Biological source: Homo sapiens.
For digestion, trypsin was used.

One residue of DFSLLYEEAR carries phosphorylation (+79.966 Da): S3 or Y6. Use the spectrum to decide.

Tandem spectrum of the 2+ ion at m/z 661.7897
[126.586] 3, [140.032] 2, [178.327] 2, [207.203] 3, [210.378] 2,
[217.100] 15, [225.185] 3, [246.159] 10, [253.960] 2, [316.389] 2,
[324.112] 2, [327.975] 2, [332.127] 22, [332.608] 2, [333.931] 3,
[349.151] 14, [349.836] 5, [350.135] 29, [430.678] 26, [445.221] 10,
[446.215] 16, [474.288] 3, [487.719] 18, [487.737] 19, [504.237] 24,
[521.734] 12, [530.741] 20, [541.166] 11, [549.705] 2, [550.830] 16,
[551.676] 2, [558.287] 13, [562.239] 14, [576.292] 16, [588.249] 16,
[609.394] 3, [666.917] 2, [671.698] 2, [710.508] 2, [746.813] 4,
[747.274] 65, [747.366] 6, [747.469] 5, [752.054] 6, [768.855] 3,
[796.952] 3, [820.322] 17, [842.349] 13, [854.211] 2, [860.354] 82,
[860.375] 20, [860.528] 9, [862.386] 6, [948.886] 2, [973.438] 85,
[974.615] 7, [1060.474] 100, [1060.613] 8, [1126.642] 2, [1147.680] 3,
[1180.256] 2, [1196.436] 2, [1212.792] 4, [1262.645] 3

DFSLLY[Phospho]EEAR, with Y6 as the site. A fit to y5 at 747.274, y6 at 860.354 and y7 at 973.438 is obtained with Y6 and not with S3.

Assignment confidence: near certain
Peaks accounted for: 246.159 = y2, 332.127 = b3-H2O, 350.135 = b3, 430.678 = y6²⁺, 504.237 = y4, 521.734 = y8-H2O²⁺, 530.741 = y8²⁺, 558.287 = b5-H2O, 576.292 = b5, 747.274 = y5, 842.349 = y6-H2O, 860.354 = y6, 973.438 = y7, 1060.474 = y8